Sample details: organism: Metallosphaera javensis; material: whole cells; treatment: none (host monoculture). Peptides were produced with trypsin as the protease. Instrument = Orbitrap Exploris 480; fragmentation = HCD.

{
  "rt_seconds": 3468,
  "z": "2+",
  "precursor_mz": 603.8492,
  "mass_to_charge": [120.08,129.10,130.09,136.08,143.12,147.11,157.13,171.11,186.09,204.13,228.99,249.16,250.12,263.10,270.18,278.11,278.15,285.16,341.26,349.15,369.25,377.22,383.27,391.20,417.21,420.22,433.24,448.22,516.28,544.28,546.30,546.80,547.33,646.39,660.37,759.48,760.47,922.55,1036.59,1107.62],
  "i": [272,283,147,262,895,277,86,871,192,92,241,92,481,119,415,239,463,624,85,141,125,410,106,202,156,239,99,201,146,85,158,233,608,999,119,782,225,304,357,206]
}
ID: VANYLVGIVMK
Probability correct: 99%
Modifications: none
Matched intensity: 84%
Bonds covered: 9 of 10
Order taken from the database: G7-I8
Marked peaks: 147.11: y1+, 278.15: y2+, 377.22: y3+, 547.33: y5+, 646.39: y6+, 759.48: y7+, 922.55: y8+, 1036.59: y9+, 1107.62: y10+, 171.11: b2+, 285.16: b3+, 448.22: b4+, 660.37: b6+, 129.10: y1-H2O+, 130.09: y1-NH3+, 544.28: b5-NH3+, 143.12: a2+, 420.22: a4+, 186.09: internal AN, 250.12: internal NY-CO, 270.18: internal LVG, 278.11: internal NY, 349.15: internal ANY, 369.25: internal VGIV, 383.27: internal LVGI, 391.20: internal NYL, 433.24: internal YLVG, 136.08: imm. Y